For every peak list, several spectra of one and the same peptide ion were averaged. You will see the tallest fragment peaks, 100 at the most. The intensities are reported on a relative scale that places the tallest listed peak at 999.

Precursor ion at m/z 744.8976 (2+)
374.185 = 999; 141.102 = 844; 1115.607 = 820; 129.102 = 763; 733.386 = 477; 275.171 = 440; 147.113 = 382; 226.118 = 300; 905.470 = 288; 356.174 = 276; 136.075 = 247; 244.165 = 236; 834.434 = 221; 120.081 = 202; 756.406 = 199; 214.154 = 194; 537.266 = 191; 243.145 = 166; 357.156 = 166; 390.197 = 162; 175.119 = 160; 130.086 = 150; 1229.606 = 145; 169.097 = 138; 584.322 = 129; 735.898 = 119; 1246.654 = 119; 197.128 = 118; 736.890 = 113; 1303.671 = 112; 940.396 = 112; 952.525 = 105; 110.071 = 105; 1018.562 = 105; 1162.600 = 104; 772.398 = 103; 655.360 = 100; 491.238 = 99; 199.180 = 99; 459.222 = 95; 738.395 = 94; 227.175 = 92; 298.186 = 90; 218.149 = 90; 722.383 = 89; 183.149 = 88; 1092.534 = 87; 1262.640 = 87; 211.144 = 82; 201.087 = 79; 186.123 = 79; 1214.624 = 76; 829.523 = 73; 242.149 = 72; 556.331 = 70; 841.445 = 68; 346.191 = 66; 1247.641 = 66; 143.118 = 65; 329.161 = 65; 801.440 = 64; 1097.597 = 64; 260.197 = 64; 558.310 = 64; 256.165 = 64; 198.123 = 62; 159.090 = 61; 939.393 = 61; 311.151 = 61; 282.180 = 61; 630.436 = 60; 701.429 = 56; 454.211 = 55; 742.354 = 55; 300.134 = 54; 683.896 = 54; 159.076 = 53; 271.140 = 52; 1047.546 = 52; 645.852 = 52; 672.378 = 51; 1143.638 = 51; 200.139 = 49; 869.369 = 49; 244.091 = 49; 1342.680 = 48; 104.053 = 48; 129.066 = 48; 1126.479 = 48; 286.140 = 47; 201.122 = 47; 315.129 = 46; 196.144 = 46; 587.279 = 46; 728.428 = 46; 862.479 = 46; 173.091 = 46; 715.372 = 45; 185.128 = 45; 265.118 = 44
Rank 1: (cam)-KGMPIATPVFDGAK, 0.90 / K(cam)GMPIATPVFDGAK, 0.05
These differ only in where the modification sits.
Mods: carbamidomethylation on the N-terminus; Formula: C67H109N17O19S; Theoretical neutral mass: 1487.7806 Da; Matched intensity: 63%; Bond coverage: 12 of 13; Organism: Escherichia coli
Peak assignments (top candidate): 147.113 = y1 +K, 218.149 = y2 +A, 275.171 = y3 +G, 390.197 = y4 +D, 537.266 = y5 +F, 733.386 = y7 +PV, 834.434 = y8 +T, 905.470 = y9 +A, 1018.562 = y10 +I, 1115.607 = y11 +P, 558.310 = y11++, 1246.654 = y12 +M, 1303.671 = y13 +G, 186.123 = b1 +(cam)-K, 243.145 = b2 +G, 374.185 = b3 +M, 584.322 = b5 +PI, 655.360 = b6 +A, 756.406 = b7 +T, 952.525 = b9 +PV, 1214.624 = b11 +FD, 1342.680 = b13 +GA, 129.102 = y1-H2O, 130.086 = y1-NH3, 200.139 = y2-H2O, 201.122 = y2-NH3, 715.372 = y7-H2O, 1097.597 = y11-H2O, 226.118 = b2-NH3, 356.174 = b3-H2O, 357.156 = b3-NH3, 454.211 = b4-NH3, 738.395 = b7-H2O, 346.191 = a3, 556.331 = a5, 735.898 = prec-H2O++, 129.066 = int(GA), 173.091 = int(AT), 183.149 = int(PI-CO), 185.128 = int(IA), 197.128 = int(PV), 211.144 = int(PI), 244.091 = int(DGA), 282.180 = int(PIA), 459.222 = int(PVFD), 587.279 = int(PVFDGA), 104.053 = immonium M, 120.081 = immonium F, 1247.641 = y12 isotope

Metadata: The sample originates from Escherichia coli. Fragmentation: HCD.